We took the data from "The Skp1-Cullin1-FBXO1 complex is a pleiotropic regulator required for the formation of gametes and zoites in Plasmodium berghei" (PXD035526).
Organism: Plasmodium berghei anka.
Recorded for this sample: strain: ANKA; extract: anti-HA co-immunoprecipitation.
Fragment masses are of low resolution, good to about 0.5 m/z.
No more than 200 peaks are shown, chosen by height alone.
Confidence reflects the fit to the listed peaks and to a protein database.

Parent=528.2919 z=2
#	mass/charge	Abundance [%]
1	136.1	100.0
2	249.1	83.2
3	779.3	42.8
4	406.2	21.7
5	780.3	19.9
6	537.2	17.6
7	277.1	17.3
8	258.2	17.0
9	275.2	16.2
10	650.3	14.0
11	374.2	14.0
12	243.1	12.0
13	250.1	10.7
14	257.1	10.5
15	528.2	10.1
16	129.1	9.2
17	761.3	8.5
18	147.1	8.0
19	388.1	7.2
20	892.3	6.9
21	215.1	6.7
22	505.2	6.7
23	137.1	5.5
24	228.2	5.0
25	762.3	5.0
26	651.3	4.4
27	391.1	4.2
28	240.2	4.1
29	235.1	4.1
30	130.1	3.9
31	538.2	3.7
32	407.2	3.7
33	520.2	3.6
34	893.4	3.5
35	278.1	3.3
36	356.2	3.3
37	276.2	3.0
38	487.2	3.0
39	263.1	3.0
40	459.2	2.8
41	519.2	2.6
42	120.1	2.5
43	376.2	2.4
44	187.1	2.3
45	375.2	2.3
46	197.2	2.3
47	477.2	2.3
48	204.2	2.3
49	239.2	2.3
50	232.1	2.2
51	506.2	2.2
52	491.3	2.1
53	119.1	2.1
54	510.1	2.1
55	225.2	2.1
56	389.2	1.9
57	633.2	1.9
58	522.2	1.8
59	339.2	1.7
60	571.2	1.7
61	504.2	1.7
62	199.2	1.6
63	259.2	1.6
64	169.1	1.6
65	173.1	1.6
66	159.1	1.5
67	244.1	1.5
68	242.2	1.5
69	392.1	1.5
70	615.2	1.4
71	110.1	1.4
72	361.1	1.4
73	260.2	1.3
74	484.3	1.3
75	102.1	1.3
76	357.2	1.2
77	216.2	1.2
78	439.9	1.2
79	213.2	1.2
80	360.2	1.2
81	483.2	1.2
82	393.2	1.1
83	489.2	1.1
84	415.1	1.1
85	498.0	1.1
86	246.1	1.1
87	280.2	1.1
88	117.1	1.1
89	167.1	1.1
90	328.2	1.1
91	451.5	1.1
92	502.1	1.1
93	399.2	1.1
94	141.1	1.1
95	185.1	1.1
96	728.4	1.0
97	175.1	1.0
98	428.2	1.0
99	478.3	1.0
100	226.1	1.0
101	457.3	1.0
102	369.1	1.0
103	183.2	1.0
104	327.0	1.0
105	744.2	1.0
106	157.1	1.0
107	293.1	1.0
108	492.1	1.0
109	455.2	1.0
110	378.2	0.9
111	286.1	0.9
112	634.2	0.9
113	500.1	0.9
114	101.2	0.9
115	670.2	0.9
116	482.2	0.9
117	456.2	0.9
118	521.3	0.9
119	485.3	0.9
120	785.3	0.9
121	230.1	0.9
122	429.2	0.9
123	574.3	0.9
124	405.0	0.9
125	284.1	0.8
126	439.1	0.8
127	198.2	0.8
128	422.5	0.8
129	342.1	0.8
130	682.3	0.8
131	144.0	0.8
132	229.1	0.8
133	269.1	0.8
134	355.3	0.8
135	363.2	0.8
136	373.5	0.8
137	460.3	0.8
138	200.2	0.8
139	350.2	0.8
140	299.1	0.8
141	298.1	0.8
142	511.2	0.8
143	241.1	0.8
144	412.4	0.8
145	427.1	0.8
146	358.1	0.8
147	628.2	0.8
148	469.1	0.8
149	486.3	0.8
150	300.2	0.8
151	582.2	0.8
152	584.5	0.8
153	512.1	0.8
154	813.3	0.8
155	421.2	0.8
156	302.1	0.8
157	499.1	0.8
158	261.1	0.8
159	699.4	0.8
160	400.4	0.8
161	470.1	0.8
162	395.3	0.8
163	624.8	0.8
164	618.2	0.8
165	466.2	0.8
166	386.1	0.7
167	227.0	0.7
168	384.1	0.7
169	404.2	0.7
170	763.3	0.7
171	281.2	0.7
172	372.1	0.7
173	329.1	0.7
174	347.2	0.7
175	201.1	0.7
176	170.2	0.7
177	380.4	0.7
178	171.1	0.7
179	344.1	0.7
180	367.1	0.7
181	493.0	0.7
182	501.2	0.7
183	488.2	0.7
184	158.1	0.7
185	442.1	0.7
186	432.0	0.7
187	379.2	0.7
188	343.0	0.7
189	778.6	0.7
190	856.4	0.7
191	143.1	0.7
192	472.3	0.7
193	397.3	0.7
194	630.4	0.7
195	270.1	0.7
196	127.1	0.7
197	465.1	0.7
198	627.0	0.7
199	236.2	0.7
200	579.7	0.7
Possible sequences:
1. YLQ(deam)YLINK [90%]
2. YLQ(deam)LYINK [10%]
PTMs: deamidation on Q3
Precursor mass error: -0.6 ppm
Precursor neutral mass: 1054.569 Da
Residues whose order the peaks leave open: Y1-L2, I6-N7
Labelled peaks for the leading candidate: 147.1 y1 | 374.2 y3 | 487.2 y4 | 650.3 y5 | 779.3 y6 | 277.1 b2 | 406.2 b3 | 129.1 y1-18 | 243.1 y2-18 | 356.2 y3-18 | 388.1 b3-18 | 249.1 a2 | 375.2 y3 isotope | 407.2 b3 isotope | 488.2 y4 isotope | 651.3 y5 isotope | 780.3 y6 isotope